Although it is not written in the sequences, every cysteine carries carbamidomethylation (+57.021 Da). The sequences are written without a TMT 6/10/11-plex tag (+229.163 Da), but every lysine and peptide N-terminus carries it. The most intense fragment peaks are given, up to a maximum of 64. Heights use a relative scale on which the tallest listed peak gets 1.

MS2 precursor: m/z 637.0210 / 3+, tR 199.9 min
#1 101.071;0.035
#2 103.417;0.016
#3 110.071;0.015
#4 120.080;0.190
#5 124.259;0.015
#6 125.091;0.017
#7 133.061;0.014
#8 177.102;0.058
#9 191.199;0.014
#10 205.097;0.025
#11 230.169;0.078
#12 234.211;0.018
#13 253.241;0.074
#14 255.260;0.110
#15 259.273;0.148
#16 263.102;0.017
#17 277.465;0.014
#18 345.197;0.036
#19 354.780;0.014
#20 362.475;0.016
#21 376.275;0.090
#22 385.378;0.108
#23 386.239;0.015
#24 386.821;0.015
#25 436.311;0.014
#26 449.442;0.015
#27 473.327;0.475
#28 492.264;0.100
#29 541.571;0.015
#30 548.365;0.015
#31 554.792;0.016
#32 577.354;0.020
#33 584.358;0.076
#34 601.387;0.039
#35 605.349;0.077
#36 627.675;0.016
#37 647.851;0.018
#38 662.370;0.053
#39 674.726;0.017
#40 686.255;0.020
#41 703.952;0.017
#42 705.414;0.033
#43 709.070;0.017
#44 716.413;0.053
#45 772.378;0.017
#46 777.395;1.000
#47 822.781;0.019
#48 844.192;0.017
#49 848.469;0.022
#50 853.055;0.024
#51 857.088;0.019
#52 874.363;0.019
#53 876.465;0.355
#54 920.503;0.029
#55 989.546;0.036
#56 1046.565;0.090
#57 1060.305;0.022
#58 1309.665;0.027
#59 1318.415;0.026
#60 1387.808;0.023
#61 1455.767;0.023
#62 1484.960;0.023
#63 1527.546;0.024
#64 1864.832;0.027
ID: DFIGDVLGFDQPK - high, 99%
Mods: only the fixed ones
Formula: C83[13C]8H139N17[15N]2O25
Error: +0.7 ppm
Share of listed intensity explained: 72%
Bond coverage: 12 of 12
Protein match: CAP-Gly domain-containing protein (MGAL_10B088758, A0A8B6E8G8)
Location: 487-499
Taxon: Mytilus galloprovincialis
Measured neutral mass: 1908.041 Da
Residues the ladder does not order: none
Assignments: immonium Q = 101.071 | immonium F = 120.080 | internal GF-CO = 177.102 | internal GF = 205.097 | whole tag = 230.169 | internal FD = 263.102 | b1 = 345.197 | y1 = 376.275 | y2 = 473.327 | b2 = 492.264 | a3 = 577.354 | y3-NH3 = 584.358 | y3 = 601.387 | b3 = 605.349 | b4 = 662.370 | y4 = 716.413 | b5 = 777.395 | a6 = 848.469 | b6 = 876.465 | y6 = 920.503 | b7 = 989.546 | b8 = 1046.565

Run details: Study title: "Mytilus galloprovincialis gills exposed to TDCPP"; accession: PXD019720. The biological material was derived from Mytilus galloprovincialis. Experimental condition: run type: fraction series; material: gills; mixed conditions: control, solvent control (acetone) and TDCPP 10 µg/L at 7 and 28 days; extract: high pH reversed-phase peptide fraction; fraction: fraction 5. Digestion of the proteins employed trypsin. These spectra were measured on LTQ Orbitrap Elite.